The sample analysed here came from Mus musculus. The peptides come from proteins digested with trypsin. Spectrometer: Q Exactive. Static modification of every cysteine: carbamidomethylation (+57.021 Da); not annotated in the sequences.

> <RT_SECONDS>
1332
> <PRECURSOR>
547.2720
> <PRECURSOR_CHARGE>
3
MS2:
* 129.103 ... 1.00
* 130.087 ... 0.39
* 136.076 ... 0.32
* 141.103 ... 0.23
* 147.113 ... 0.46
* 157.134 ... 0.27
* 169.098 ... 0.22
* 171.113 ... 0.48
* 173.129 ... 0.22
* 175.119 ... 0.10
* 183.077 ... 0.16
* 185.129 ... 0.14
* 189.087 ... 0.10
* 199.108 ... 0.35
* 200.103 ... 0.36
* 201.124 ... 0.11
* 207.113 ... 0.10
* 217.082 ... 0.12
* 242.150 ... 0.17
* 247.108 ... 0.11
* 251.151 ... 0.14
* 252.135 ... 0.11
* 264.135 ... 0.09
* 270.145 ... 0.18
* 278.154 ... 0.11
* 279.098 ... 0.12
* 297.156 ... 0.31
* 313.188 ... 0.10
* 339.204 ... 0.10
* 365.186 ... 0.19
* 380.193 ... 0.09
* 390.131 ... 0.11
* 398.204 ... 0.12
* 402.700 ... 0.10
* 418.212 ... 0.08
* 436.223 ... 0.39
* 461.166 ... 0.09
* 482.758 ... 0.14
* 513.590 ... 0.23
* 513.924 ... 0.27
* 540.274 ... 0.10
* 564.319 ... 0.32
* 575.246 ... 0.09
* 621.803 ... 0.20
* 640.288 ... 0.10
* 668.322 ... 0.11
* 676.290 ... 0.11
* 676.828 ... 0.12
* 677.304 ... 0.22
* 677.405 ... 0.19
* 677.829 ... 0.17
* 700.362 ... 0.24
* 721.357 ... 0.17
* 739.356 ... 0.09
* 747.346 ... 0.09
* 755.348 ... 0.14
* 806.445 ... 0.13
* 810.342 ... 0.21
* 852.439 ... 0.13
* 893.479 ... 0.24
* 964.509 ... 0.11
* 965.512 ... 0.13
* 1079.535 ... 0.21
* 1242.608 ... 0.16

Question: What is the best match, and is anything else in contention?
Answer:
- TPAQYDASELKASMK	99%

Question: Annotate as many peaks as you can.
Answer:
mz,ion
129.103,y1-18
130.087,y1-17
136.076,Y immonium
141.103,internal PA-28
147.113,y1
169.098,internal PA
171.113,a2
189.087,internal SE-28
199.108,b2
200.103,internal AQ
217.082,internal SE
242.150,a3
252.135,b3-18
270.145,b3
278.154,y2
279.098,internal YD
297.156,internal PAQ
339.204,y6^2+
365.186,y3
380.193,b4-18
398.204,b4
418.212,y4-18
436.223,y4
482.758,y9^2+
513.590,y14^3+
513.924,y14^3+ isotope
540.274,y10^2+
564.319,y5
575.246,internal PAQYD
621.803,y11^2+
676.290,b6
676.828,y12-18^2+
677.405,y6
721.357,y13^2+
747.346,b14^2+
806.445,y7
893.479,y8
964.509,y9
965.512,y9 isotope
1079.535,y10
1242.608,y11